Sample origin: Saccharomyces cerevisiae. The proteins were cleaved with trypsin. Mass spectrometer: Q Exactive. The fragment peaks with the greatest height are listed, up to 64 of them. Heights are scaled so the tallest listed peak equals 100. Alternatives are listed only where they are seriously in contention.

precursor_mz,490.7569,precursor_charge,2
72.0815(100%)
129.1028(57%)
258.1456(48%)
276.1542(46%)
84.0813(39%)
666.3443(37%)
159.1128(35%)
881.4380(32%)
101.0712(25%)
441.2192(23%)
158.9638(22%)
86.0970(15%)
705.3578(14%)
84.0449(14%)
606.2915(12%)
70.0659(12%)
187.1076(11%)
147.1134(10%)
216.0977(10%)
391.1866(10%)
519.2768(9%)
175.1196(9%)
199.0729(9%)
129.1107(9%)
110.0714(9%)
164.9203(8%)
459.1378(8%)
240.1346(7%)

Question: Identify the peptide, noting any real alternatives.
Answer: VSQFKDEK
ID confidence: 0.99
Also possible: none in contention

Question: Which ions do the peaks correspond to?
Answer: 72.08 = imm. V | 84.04 = imm. E-18 | 84.08 = imm. K-17 | 101.07 = imm. Q | 129.10 = y(1)-18 | 147.11 = y(1) | 159.11 = a(2) | 187.11 = b(2) | 216.10 = int SQ | 258.15 = y(2)-18 | 276.15 = y(2) | 391.19 = y(3) | 441.22 = y(7)^2 | 519.28 = y(4) | 666.34 = y(5) | 705.36 = b(6) | 881.44 = y(7)

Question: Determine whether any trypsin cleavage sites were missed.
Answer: 1, on the C-terminal side of K5.

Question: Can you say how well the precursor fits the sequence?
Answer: Referenced to the computed m/z of 490.7560, the error is +1.8 ppm.

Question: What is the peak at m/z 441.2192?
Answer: m/z 441.2192 is labelled y(7)^2, which refers to the last 7 residues (SQFKDEK), charge 2+.